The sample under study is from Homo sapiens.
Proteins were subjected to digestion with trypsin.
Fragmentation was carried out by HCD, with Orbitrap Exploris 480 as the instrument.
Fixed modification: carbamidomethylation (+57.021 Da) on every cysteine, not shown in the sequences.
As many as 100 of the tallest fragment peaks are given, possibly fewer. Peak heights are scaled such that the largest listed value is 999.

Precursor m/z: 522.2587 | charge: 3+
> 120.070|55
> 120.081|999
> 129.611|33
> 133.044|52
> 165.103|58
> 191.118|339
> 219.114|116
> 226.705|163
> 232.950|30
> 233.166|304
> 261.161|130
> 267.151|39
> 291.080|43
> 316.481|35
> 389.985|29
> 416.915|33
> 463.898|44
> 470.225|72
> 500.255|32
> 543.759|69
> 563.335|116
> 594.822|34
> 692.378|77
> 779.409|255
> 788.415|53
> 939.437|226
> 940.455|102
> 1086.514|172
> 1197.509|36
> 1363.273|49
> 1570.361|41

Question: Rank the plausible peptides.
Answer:
1. AFFLFCSEYRPK, secure, 99%

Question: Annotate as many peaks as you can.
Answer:
- immonium F, 120.081
- a2, 191.118
- internal FL-CO, 233.166
- y6, 779.409
- y7, 939.437
- y8, 1086.514
- internal FL, 261.161
- y4, 563.335
- b2, 219.114
- y5, 692.378
- y7++, 470.225
- y8++, 543.759
- immonium C(cam), 133.044